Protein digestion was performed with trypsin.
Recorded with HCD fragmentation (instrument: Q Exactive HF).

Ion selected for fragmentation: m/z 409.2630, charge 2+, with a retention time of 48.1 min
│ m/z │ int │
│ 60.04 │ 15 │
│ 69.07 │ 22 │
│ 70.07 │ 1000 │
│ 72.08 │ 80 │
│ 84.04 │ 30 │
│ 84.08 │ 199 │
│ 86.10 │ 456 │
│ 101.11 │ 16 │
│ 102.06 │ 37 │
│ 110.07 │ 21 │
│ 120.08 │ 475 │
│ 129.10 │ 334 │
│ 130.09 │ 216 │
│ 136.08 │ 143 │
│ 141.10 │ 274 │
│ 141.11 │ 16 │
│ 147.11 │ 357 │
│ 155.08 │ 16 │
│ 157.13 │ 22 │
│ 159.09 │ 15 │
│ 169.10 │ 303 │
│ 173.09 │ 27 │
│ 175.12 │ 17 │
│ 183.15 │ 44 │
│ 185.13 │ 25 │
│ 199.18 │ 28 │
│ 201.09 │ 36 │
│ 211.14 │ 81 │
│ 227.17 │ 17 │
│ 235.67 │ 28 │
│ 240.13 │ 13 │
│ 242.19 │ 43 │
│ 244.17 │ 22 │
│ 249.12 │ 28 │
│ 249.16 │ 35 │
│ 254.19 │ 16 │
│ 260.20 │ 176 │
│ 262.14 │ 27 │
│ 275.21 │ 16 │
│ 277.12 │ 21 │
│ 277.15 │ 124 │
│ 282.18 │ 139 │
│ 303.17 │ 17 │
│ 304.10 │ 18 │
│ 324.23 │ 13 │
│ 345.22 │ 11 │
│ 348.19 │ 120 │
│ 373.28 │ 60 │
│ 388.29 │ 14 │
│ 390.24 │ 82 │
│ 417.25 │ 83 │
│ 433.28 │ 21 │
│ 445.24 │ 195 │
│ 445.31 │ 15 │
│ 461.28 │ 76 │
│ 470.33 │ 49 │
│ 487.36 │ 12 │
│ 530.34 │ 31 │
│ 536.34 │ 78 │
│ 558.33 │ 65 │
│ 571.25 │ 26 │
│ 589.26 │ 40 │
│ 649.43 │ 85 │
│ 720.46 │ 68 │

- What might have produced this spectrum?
  - PAIYIIK: very strong, 99%

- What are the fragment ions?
  147.11	y1+
260.20	y2+
373.28	y3+
536.34	y4+
649.43	y5+
720.46	y6+
169.10	b2+
282.18	b3+
445.24	b4+
558.33	b5+
129.10	y1-H2O+
130.09	y1-NH3+
242.19	y2-H2O+
141.10	a2+
254.19	a3+
417.25	a4+
530.34	a5+
157.13	int AI-CO
185.13	int AI
199.18	int II-CO
227.17	int II
249.16	int IY-CO
277.15	int IY
348.19	int AIY
390.24	int IYI
461.28	int AIYI
70.07	imm P
84.08	imm K-NH3
86.10	imm L/I
101.11	imm K
136.08	imm Y

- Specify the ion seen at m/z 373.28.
  mz=373.28; ion=y3+; description=the last 3 residues (IIK), charge 1+

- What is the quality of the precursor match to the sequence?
  The error is +0.6 ppm, given a calculated m/z of 409.2627.